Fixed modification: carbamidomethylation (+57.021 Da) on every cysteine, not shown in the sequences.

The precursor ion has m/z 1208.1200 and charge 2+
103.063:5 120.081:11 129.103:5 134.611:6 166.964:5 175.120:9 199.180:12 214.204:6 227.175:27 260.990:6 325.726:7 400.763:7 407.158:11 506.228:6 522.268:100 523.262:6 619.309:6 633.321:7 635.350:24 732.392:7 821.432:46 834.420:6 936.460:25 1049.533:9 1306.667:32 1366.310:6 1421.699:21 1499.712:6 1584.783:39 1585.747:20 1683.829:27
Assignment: ILFSGDVVYDGSLIDWLPYSR
Assignment confidence: 0.99
Modified residues: none; Precursor error: +4.0 ppm; Explained intensity: 80%; Bond coverage: 12 of 20; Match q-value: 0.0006; Source protein: Acyl-coenzyme A thioesterase MBLAC2 (MBLAC2, Q68D91); Organism: Homo sapiens; Measured neutral mass: 2414.225 Da; Residues whose order the peaks leave open: F3-D6, G11-L13, P18-S20
Marked peaks: 522.268 [y4]; 821.432 [y6]; 1584.783 [y13]; 1306.667 [y11]; 1683.829 [y14]; 227.175 [b2]; 936.460 [y7]; 635.350 [y5]; 1421.699 [y12]; 199.180 [a2]; 407.158 [int(FSGD)]; 120.081 [imm. F]; 175.120 [y1]; 1049.533 [y8]; 633.321 [b6]; 732.392 [b7]

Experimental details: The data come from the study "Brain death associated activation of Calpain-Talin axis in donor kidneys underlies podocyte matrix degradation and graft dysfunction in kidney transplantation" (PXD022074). Species: Homo sapiens. Sample details: run type: fraction series; material: kidney cortex biopsy, pooled; fraction: gel slice 18. The peptides result from digestion with trypsin. Data were collected on Q Exactive HF.